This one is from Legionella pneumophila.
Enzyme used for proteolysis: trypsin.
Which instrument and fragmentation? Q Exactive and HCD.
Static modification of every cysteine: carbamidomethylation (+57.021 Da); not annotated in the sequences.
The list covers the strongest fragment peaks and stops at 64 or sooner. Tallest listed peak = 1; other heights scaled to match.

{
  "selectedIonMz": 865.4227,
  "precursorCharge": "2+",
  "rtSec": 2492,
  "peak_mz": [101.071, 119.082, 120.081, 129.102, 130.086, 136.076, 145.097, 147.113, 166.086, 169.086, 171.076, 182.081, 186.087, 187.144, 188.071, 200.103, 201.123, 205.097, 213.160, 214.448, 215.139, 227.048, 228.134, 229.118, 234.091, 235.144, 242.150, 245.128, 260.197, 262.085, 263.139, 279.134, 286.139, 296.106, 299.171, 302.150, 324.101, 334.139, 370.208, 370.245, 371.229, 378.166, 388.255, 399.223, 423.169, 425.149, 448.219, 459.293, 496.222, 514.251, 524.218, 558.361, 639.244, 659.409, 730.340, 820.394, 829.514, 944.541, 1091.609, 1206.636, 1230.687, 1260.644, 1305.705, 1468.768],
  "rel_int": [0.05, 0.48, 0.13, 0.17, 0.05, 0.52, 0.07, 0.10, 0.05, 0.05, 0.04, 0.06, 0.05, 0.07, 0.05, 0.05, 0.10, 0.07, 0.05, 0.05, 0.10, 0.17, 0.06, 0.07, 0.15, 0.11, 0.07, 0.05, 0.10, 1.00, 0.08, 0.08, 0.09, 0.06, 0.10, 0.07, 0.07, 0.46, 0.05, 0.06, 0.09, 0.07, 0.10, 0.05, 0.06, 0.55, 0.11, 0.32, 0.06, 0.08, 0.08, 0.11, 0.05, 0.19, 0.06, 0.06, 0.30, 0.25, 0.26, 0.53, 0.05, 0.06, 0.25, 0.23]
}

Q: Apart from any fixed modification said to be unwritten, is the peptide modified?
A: Negative.

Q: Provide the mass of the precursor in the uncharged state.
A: 1728.831 Da, obtained as 2 × (m/z − 1.00728).

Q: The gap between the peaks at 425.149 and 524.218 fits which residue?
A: The observed gap, 99.069, agrees with the residue mass of valine (V), 99.068.

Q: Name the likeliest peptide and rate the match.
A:
- TCYVDFDGLTVAQLK, 90%

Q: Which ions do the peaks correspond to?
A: 262.09: b2, 425.15: b3, 1206.64: y11, 136.08: imm Y, 459.29: y4, 829.51: y8, 1091.61: y10, 944.54: y9, 1305.71: y12, 1468.77: y13, 659.41: y6, 129.10: y1-H2O, 234.09: a2, 120.08: imm F, 235.14: YV-CO internal, 558.36: y5, 215.14: LT internal, 147.11: y1, 388.26: y3, 260.20: y2, 201.12: TV internal, 299.17: VAQ internal, 286.14: DGL internal, 371.23: y3-NH3, 263.14: YV internal, 524.22: b4, 187.14: LT-CO internal, 324.10: CY internal, 378.17: YVD internal, 242.15: QL internal, 370.25: y3-H2O, 496.22: a4, 296.11: CY-CO internal, 423.17: CYV internal, 101.07: imm Q, 200.10: AQ internal, 639.24: b5, 130.09: y1-NH3

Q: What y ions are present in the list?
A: y1, y2, y3, y4, y5, y6, y8, y9, y10, y11, y12 and y13.

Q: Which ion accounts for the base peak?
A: For m/z 262.085, the assignment is b2: the first 2 residues (TC), charge 1+.

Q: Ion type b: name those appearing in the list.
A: b2, b3, b4 and b5.